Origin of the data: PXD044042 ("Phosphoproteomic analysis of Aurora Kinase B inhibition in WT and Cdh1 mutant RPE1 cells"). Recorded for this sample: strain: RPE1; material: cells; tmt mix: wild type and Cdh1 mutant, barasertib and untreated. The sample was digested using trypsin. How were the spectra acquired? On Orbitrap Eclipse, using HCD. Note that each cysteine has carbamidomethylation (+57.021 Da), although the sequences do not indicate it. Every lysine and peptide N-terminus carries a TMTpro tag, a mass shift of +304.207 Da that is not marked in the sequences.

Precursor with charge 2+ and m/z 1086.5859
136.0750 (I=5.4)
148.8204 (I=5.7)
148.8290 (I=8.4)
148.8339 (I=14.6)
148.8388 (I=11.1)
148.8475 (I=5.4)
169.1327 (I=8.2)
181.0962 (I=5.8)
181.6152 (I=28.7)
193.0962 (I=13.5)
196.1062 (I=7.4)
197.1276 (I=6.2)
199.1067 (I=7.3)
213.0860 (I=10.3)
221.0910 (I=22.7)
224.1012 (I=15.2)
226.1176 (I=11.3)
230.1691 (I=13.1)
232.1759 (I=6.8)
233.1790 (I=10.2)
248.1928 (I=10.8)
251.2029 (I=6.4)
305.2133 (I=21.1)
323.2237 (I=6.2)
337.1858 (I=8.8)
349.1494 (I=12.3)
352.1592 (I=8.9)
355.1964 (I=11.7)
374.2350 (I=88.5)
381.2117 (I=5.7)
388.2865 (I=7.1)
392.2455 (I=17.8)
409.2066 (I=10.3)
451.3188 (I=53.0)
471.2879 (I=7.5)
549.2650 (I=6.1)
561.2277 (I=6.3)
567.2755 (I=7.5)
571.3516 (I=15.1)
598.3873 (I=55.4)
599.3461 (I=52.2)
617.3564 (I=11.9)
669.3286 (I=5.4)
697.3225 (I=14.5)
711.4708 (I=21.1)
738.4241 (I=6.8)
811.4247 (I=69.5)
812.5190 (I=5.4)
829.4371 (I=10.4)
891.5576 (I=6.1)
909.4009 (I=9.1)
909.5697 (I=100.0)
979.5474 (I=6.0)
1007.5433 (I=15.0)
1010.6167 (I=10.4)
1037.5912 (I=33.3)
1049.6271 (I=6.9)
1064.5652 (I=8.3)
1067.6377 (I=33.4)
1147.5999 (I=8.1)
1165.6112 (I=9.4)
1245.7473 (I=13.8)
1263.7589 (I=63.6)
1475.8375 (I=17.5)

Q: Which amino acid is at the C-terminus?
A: Lysine, K.

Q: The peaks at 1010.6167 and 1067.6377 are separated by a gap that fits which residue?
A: gap=57.0210; residue=glycine (G); residue mass=57.0215

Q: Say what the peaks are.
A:
PV-CO internal 169.1327
TP-H2O internal 181.0962
PV internal 197.1276
TP internal 199.1067
PD internal 213.0860
PQ internal 226.1176
cleaved tag 305.2133
PVGT internal 355.1964
PDPV internal 409.2066
y1 451.3188
b2-H3PO4 471.2879
PDPVGT internal 567.2755
y2 598.3873
b3-H3PO4 599.3461
a3 669.3286
b3 697.3225
y3 711.4708
y11 2+ 738.4241
b5-H3PO4 811.4247
y4 812.5190
y5-H2O 891.5576
b5 909.4009
y5 909.5697
b7-H3PO4 1007.5433
y6 1010.6167
prec-H3PO4 2+ 1037.5912
y7-H2O 1049.6271
b8-H3PO4 1064.5652
y7 1067.6377
b9-H3PO4 1165.6112
y9-H2O 1245.7473
y9 1263.7589
y11 1475.8375

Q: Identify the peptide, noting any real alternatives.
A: S[+79.9663]PQPDPVGTPTIFK
Certainty: confident

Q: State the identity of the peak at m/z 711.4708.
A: Assignment for m/z 711.4708: y3, i.e. the last 3 residues (IFK), charge 1+.

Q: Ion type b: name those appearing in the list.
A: b3 and b5.

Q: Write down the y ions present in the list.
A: y1, y2, y3, y4, y5, y6, y7, y9 and y11.